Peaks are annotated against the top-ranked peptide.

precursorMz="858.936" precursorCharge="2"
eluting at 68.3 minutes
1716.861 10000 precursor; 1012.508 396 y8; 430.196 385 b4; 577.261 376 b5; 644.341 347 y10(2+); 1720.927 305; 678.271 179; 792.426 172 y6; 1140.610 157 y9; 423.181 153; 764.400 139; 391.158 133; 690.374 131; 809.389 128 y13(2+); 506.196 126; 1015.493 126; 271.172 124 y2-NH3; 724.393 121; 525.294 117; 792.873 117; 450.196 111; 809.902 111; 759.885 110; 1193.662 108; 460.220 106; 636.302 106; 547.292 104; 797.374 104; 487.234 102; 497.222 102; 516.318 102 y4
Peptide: VTNDFKGYEFDLIR - very likely
PTMs: none
Elemental formula: C79H117N19O24
Monoisotopic mass: 1715.8519 Da
Matched intensity: 82%
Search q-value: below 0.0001
Protein's organism: Flavobacterium johnsoniae
Residues whose order the peaks leave open: T2-D4, G7-Y8, E9-F10, D11-R14

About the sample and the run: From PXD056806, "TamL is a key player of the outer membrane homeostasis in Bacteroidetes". Organism of origin: Flavobacterium johnsoniae. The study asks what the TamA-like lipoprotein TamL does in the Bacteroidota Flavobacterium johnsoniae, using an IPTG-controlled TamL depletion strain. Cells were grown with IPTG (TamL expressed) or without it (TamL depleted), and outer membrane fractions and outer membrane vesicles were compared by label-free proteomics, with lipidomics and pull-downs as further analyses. Recorded for this sample: medium: CYE medium. Peptides were generated by digestion with trypsin. MS instrument: timsTOF Pro.